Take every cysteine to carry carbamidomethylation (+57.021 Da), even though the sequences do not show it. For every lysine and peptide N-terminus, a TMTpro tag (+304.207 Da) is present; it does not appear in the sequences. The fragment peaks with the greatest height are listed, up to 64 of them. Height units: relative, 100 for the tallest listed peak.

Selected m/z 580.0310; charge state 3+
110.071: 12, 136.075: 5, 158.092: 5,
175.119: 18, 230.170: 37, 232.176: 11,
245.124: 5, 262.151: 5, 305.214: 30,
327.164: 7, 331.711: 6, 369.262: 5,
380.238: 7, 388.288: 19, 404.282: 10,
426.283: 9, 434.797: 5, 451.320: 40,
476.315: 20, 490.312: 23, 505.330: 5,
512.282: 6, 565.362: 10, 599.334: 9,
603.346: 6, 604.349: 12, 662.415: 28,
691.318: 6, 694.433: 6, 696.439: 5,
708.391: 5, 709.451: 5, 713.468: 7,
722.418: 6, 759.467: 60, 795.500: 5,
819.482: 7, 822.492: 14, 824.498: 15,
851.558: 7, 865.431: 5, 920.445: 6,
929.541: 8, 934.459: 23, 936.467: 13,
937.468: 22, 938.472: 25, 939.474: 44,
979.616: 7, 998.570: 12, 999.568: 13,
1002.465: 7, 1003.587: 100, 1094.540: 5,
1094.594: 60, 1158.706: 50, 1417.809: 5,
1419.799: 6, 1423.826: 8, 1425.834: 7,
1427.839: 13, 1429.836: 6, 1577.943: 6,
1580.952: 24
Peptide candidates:
  KNQPPNK: 99%
Chemical formula: C59[13C]21H135N15[15N]6O20
Monoisotopic mass: 1737.0719 Da
Bond coverage: 6 of 6
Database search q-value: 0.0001
Residues the ladder does not order: none
Peaks accounted for: intact tag = 305.21; y(3)++ = 331.71; b(1)++ = 369.26; y(4)++ = 380.24; b(2)++ = 426.28; y(1)+ = 451.32; b(3)++ = 490.31; y(2)+ = 565.36; y(3)+ = 662.42; y(4)+ = 759.47; b(2)+ = 851.56; b(3)+ = 979.62

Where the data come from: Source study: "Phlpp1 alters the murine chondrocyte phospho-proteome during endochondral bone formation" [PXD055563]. Source species: Mus musculus. Recorded for this sample: material: chondrocytes; extract: total protein (unenriched); fraction: 04. Protein cleavage by trypsin. Recorded on Orbitrap Fusion Lumos.